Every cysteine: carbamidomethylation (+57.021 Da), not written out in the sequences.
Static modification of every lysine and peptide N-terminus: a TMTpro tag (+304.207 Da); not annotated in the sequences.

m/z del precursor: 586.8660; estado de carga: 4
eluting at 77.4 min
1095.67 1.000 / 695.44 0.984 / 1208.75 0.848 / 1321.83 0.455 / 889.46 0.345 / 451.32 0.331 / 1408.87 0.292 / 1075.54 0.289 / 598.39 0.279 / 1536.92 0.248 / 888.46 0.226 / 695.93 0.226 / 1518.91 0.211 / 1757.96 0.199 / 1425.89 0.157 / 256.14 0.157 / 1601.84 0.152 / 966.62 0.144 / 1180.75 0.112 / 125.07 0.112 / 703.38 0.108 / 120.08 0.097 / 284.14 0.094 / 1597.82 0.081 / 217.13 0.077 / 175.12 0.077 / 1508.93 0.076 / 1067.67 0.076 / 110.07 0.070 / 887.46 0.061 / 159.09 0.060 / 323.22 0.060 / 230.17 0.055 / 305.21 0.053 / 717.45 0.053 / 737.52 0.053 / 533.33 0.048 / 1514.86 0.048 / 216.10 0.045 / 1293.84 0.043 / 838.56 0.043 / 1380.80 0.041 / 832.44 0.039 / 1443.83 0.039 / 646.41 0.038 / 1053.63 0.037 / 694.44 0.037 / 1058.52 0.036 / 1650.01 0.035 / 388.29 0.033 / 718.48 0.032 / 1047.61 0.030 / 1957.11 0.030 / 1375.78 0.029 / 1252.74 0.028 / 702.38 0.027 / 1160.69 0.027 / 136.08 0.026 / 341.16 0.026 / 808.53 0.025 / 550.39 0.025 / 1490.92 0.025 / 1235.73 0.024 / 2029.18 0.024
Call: KTQEILSQLPFK
How sure: confident
Alternatives: none in contention
PTMs: only the fixed ones
Molecular formula: C90[13C]21H185N19[15N]6O28
Theoretical neutral mass: 2343.4348 Da
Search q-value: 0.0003
Order taken from the database: none
Assigned peaks:
  120.08 imm. F
  216.10 internal SQ
  305.21 tag ion
  451.32 y1
  598.39 y2
  695.44 y3
  695.93 b7-H2O++
  737.52 b1
  808.53 y4
  838.56 b2
  966.62 b3
  1067.67 a4
  1095.67 b4
  1180.75 a5
  1208.75 b5
  1293.84 a6
  1321.83 b6
  1408.87 b7
  1508.93 a8
  1518.91 b8-H2O
  1536.92 b8
  1650.01 b9

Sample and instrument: The sample originates from Rattus norvegicus. Recorded for this sample: material: hippocampus; time: young adult (8 weeks old at start); tmt mix: ethanol gavage and water gavage rats; fraction: 19. Proteins were proteolysed with trypsin. Analysis was carried out on Q Exactive HF.